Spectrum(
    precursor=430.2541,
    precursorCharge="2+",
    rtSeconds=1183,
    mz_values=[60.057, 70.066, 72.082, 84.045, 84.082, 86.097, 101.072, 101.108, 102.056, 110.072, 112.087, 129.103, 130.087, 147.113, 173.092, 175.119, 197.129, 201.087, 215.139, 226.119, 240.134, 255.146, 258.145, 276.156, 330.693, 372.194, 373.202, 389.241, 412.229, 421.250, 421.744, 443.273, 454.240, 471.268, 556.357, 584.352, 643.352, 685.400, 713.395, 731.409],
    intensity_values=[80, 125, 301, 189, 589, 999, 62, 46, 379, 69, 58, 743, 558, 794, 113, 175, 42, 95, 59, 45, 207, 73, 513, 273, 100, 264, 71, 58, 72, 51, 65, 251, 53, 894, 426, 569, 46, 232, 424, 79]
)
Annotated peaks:
147.113: y1 +K
276.156: y2 +E
389.241: y3 +I
471.268: b4
584.352: b5 +I
713.395: b6 +E
129.103: y1-H2O
130.087: y1-NH3
258.145: y2-H2O
454.240: b4-NH3
443.273: a4
556.357: a5
685.400: a6
421.250: prec-H2O++
421.744: prec-NH3++
72.082: imm. V
84.045: imm. E-H2O
84.082: imm. K-NH3
86.097: imm. L/I
101.072: imm. Q
101.108: imm. K
102.056: imm. E
112.087: imm. R-NH3
Matches:
1) RSQVIEK - 98%
Elemental formula: C36H66N12O12; Monoisotopic mass: 858.4923 Da; Precursor error: +1.5 ppm; Intensity explained: 83%; Bond coverage: 3 of 6; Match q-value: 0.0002; Neutral mass: 858.494 Da

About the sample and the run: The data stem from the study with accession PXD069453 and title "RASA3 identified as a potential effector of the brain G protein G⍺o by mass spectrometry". Source species: Mus musculus. Recorded for this sample: material: whole brain lysate immunoprecipitate; treatment: anti-Gαo IP, GTPγS; dose: 100 µM nucleotide; extract: gel plug in-gel tryptic digest. The digesting enzyme was trypsin. The fragmentation method was HCD, and the measurements were made on Q Exactive Plus.